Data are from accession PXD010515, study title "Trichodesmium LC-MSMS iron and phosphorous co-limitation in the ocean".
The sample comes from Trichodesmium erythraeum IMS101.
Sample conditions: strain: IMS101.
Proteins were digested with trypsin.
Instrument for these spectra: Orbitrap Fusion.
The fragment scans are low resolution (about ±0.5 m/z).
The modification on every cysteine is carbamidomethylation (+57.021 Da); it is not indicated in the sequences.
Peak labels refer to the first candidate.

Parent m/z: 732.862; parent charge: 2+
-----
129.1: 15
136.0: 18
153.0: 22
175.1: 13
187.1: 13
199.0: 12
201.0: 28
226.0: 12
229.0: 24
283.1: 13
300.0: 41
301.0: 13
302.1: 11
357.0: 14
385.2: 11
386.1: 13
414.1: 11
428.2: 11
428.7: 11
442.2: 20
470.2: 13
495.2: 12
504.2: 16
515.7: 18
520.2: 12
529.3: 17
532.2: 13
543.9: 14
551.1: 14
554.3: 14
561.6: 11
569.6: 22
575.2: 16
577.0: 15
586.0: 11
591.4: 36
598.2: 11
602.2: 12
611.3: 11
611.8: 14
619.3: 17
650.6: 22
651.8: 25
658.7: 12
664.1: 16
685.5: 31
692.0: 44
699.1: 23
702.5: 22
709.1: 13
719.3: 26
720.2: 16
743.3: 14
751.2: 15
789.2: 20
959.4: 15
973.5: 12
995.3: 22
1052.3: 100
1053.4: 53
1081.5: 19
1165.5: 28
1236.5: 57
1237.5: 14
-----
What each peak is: 1052.3 = y9, 1236.5 = y11, 1053.4 = y9 13C, 300.0 = b3, 1165.5 = y10, 201.0 = a2, 229.0 = b2, 995.3 = y8, 442.2 = a5, 619.3 = y5, 720.2 = y6, 504.2 = y4, 1237.5 = y11 13C, 470.2 = b5, 175.1 = y1, 385.2 = a4
Top hit: PMALGFQTDEISR (99%)
Modified residues: none; Formula: C63H101N17O21S; Intensity explained: 37%; From protein: Conserved hypothetical protein CHP03032 domain-containing protein (Tery_0317, Q119N2); Position in protein: 335-347; Protein's organism: Trichodesmium erythraeum; Measured neutral mass: 1463.709 Da; Order not shown by the fragments: P1-M2, F6-Q7, E10-S12